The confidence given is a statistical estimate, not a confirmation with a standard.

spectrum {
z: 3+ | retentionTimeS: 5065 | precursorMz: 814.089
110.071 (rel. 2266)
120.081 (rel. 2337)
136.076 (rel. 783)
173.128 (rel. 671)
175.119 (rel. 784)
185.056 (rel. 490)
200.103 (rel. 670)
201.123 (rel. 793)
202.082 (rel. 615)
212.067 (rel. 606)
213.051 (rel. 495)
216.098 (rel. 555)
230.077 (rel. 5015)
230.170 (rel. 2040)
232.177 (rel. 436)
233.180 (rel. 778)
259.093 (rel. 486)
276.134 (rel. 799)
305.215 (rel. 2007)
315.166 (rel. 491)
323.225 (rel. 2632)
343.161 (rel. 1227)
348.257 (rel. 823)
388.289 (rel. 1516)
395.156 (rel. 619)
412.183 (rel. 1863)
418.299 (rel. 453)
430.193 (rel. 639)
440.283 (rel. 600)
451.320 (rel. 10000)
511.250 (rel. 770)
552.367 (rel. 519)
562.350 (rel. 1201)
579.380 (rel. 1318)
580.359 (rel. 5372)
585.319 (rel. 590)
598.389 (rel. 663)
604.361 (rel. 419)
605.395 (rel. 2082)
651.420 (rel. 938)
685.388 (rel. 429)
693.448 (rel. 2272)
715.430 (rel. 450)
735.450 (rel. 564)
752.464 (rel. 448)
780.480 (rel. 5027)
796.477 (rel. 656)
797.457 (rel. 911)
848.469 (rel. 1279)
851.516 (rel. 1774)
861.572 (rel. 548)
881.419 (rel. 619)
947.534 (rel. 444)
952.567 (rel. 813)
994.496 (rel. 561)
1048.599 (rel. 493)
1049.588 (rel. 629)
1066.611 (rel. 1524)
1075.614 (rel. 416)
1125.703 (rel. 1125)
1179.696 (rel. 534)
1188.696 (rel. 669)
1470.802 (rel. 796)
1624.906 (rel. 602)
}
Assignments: y1 (451.320), y2 (580.359), y3 (693.448), y4 (780.480), y5 (851.516), y6 (952.567), y7 (1066.611), y8 (1179.696), b2 (230.077), b3 (343.161), b4 (430.193), y2-H2O (562.350), y7-H2O (1048.599), y7-NH3 (1049.588), b2-H2O (212.067), b2-NH3 (213.051), b4-H2O (412.183), b5-H2O (511.250), a2 (202.082), a3 (315.166), IS-CO internal (173.128), QA internal (200.103), IS internal (201.123), NT internal (216.098), EE internal (259.093), FQ internal (276.134), immonium F (120.081), whole tag (305.215)
Peptide candidates:
1. DNISVEEFQAQINTASLEK(tmtpro) (prob. 99%)
Modified residues: a TMTpro tag on K19
Monoisotopic mass: 2439.2454 Da
Backbone bonds with an ion: 11 of 18

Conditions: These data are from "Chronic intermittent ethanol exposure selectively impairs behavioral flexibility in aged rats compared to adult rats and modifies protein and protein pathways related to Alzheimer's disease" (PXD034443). The sample was taken from Rattus norvegicus. Recorded for this sample: material: hippocampus; time: young adult (8 weeks old at start); tmt mix: ethanol gavage and water gavage rats; fraction: 14. The protease here was trypsin. Source instrument: Q Exactive HF.